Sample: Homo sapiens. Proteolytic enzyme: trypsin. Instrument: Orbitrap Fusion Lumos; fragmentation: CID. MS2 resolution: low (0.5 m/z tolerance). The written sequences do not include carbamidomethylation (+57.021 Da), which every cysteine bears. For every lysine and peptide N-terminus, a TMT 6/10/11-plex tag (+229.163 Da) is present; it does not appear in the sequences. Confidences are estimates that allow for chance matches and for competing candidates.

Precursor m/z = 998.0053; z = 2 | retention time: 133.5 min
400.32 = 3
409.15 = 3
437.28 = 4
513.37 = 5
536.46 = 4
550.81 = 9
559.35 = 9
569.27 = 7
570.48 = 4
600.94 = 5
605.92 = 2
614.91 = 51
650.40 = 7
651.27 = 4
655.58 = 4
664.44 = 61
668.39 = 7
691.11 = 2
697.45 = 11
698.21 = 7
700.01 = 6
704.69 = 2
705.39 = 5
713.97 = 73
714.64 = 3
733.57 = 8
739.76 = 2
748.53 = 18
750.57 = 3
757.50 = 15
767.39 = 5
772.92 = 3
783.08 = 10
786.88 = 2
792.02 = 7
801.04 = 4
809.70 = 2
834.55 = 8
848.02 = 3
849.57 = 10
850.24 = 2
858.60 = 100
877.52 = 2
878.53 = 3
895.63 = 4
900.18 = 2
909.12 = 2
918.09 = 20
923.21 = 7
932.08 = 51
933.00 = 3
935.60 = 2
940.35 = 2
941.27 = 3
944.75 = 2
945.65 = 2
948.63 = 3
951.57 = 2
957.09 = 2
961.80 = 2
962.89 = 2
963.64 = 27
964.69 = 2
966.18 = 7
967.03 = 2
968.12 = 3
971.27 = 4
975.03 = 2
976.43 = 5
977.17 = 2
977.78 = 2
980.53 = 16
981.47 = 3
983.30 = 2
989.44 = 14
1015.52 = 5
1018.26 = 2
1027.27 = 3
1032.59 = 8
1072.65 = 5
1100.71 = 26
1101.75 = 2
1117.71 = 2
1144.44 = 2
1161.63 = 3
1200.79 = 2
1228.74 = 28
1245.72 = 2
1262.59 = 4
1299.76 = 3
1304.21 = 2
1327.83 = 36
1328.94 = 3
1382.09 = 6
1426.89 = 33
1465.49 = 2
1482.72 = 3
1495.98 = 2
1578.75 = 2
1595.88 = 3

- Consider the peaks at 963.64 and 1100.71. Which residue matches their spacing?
  The residue matching the gap of 137.07 is histidine (H), residue mass 137.06.

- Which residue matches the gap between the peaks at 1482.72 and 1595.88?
  Gap 113.16: leucine or isoleucine (L/I), residue mass 113.08.

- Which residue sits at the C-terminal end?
  Residue: asparagine (N).

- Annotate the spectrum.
  569.27 -> y(5) | 668.39 -> y(6) +V | 767.39 -> y(7) +V | 895.63 -> y(8) +Q | 1032.59 -> y(9) +H | 1161.63 -> y(10) +E | 1262.59 -> y(11) +T | 1482.72 -> y(13) +GY | 1595.88 -> y(14) +L | 400.32 -> b(2) +GI | 513.37 -> b(3) +L | 570.48 -> b(4) +G | 733.57 -> b(5) +Y | 834.55 -> b(6) +T | 963.64 -> b(7) +E | 1100.71 -> b(8) +H | 550.81 -> b(8)²⁺ | 1228.74 -> b(9) +Q | 614.91 -> b(9)²⁺ | 1327.83 -> b(10) +V | 664.44 -> b(10)²⁺ | 1426.89 -> b(11) +V | 757.50 -> b(12)²⁺ +S | 858.60 -> b(14)²⁺ +SD | 932.08 -> b(15)²⁺ +F | 650.40 -> y(6)-H2O | 877.52 -> y(8)-H2O | 878.53 -> y(8)-NH3 | 1015.52 -> y(9)-NH3 | 1245.72 -> y(11)-NH3 | 945.65 -> b(7)-H2O | 748.53 -> b(12)-H2O²⁺ | 849.57 -> b(14)-H2O²⁺ | 1072.65 -> a(8) | 964.69 -> b(7) M+1 | 1101.75 -> b(8) M+1 | 1328.94 -> b(10) M+1

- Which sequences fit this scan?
    GILGYTEHQVVSSDFN [99%]